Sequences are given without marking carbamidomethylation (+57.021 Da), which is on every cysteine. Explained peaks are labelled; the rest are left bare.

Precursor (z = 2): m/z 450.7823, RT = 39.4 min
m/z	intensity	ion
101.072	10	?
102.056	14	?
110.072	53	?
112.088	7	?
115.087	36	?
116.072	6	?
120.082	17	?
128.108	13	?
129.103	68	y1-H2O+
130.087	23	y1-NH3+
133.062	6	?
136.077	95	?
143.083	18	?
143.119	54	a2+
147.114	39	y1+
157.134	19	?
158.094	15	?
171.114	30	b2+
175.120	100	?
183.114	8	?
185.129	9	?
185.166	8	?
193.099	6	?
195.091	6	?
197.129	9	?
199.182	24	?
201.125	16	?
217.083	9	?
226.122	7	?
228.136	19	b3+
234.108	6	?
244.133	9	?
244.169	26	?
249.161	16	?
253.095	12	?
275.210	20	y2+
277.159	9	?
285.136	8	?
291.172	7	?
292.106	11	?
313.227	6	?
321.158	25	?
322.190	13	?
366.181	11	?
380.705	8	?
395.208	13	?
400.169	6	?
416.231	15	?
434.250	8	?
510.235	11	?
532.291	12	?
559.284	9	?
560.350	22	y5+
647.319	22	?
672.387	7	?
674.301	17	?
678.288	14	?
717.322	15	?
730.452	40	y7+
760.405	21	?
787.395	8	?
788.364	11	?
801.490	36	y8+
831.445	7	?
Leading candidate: VAGLGLDKK - 0.99
Mods: none
Chemical formula: C40H73N11O12
Explained intensity: 29%
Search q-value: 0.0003
Species: Bombyx mori
Order taken from the database: G5-D7
Another precursor seems to contribute: AALDHFTK [z=2] - 143.083: b2+ | 532.291: y4+ | 647.319: y5+ | 760.405: y6+ | 831.445: y7+

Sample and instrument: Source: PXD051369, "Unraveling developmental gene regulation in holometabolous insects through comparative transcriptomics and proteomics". Taxonomy: Bombyx mori. Conditions of this sample: material: whole animal; time: egg, freshly laid (white); stage: egg. The protease here was trypsin. Note that the data were acquired on Orbitrap Exploris 480 with HCD fragmentation.